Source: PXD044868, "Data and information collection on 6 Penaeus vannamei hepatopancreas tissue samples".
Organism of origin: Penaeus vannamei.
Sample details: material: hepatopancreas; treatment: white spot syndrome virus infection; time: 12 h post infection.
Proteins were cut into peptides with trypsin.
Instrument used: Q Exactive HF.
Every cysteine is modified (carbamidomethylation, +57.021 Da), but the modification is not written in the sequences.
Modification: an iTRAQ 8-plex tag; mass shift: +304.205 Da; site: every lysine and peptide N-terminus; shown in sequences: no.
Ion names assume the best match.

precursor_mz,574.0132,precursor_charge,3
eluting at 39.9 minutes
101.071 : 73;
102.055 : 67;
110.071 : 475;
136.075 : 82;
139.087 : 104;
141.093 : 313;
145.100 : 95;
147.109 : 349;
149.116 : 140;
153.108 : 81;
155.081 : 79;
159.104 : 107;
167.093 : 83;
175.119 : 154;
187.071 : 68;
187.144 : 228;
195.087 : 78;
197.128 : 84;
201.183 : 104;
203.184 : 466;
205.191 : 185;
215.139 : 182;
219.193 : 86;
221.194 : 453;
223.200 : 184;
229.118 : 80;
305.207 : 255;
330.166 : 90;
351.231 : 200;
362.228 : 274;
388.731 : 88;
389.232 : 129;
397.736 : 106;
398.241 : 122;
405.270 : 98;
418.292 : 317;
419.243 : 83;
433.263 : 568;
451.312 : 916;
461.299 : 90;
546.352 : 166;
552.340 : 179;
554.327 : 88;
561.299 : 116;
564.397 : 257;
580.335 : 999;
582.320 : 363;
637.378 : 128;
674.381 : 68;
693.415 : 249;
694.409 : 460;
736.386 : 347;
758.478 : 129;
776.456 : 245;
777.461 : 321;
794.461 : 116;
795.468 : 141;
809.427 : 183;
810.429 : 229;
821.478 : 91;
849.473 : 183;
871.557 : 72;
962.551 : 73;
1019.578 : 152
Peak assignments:
* 110.071 = immonium H
* 136.075 = immonium Y
* 351.231 = y(3)++
* 362.228 = b(1)
* 451.312 = y(1)
* 554.327 = a(3)
* 564.397 = y(2)
* 582.320 = b(3)
* 736.386 = b(5)
* 758.478 = y(4)
* 821.478 = a(6)
* 849.473 = b(6)
* 871.557 = y(5)
* 962.551 = b(7)
* 1019.578 = b(8)
Possible peptides:
#1 GGYPGILGHLK, probability 0.99
Calculated monoisotopic mass: 1719.0293 Da
Cleavages seen: 8 of 10
Protein match: Alpha-galactosidase (C7M84_008819, A0A3R7M4M2)
Residues: 240-250
Precursor neutral mass: 1719.018 Da
Residues whose order the peaks leave open: G2-Y3, P4-G5